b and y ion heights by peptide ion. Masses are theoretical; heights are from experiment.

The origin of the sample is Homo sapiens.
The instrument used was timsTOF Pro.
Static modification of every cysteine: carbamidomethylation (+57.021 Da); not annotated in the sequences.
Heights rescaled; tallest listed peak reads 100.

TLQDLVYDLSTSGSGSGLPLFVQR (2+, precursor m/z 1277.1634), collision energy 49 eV
[303.178,72](y2)  [402.246,60](y3)  [549.314,100](y4)  [571.309,38](b5)  [670.377,89](b6)  [759.451,61](y6)
[833.440,33](b7)  [948.467,55](b8)  [1061.551,69](b9)  [1073.610,14](y10)  [1160.642,52](y11)  [1217.664,7](y12)

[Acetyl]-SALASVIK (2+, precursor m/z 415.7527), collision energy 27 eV
[260.197,61](y2)  [446.297,28](y4)  [517.334,100](y5)  [571.309,43](b6)  [630.419,33](y6)  [701.456,47](y7)

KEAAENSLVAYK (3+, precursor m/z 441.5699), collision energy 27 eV
[258.145,86](b2)  [310.176,56](y2)  [365.672,48](b7++)  [381.213,42](y3)  [400.219,40](b4)  [480.282,27](y4)
[507.267,44](b10++)  [529.262,57](b5)  [593.366,100](y5)  [643.305,31](b6)  [680.398,43](y6)  [730.337,59](b7)

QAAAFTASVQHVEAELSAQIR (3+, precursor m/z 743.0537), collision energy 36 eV
[574.331,62](y5)  [626.836,80](y11++)  [687.415,79](y6)  [748.362,17](b8)  [783.915,37](y14++)  [816.457,43](y7)
[819.434,76](y15++)  [869.958,85](y16++)  [887.495,29](y8)  [1014.529,32](y19++)  [1016.537,100](y9)  [1115.605,38](y10)
[1252.664,22](y11)  [1380.723,43](y12)  [1637.861,6](y15)

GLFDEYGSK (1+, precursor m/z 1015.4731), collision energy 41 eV
[454.230,93](y4)  [562.251,100](b5)  [583.272,62](y5)  [698.299,62](y6)  [725.314,67](b6)

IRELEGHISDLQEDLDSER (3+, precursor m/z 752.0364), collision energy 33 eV
[391.194,26](y3)  [418.225,79](b7++)  [474.767,51](b8++)  [496.220,53](y8++)  [506.221,31](y4)  [518.283,42](b9++)
[575.796,100](b10++)  [632.338,34](b11++)  [641.362,48](b5)  [696.367,54](b12++)  [698.383,11](b6)  [734.332,54](y6)
[760.889,46](b13++)  [818.402,42](b14++)  [835.442,51](b7)  [863.374,43](y7)  [932.458,51](b16++)  [948.526,25](b8)
[991.433,39](y8)  [992.958,49](y17++)  [1150.585,11](b10)  [1219.544,4](y10)  [1306.576,25](y11)